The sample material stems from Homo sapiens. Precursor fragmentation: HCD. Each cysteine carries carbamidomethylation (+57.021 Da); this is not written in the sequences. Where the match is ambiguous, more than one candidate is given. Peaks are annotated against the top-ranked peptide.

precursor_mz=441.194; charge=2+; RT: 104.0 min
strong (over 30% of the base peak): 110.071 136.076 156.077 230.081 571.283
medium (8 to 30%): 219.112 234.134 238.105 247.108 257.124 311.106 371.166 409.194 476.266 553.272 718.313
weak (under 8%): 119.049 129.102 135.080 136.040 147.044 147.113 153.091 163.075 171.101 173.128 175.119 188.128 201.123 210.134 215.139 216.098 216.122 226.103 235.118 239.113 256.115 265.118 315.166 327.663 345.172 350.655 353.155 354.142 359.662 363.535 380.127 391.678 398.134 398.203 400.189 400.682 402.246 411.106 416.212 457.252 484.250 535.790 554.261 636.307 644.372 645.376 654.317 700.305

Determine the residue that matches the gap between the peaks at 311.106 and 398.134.
The difference is 87.028, which corresponds to serine (S), residue mass 87.032.

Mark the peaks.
{"y1 +H": 156.077, "y2 +T": 257.124, "y3 +N": 371.166, "y4 +I": 484.250, "y5 +S": 571.283, "y6 +M[Oxidation]": 718.313, "y6++": 359.662, "b2 +YM[Oxidation]": 311.106, "b3 +S": 398.134, "y2-H2O": 239.113, "y3-H2O": 353.155, "y3-NH3": 354.142, "y5-H2O": 553.272, "y5-NH3": 554.261, "y6-CH4SO": 654.317, "y6-H2O": 700.305, "y6-CH4SO++": 327.663, "y6-H2O++": 350.655, "b2-CH4SO": 247.108, "b3-H2O": 380.127, "parent-CH4SO++": 409.194, "int SI-CO": 173.128, "int SI": 201.123, "int NT": 216.098, "int SIN": 315.166, "int SINT": 416.212, "immonium H": 110.071, "immonium Y": 136.076}

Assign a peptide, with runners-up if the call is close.
YM[Oxidation]SINTH
Match confidence: very high, 99%

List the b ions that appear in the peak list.
b2 and b3.

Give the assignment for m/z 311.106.
Peak at m/z 311.106, assigned b2: the first 2 residues (YM), charge 1+.

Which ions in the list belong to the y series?
y1, y2, y3, y4, y5 and y6.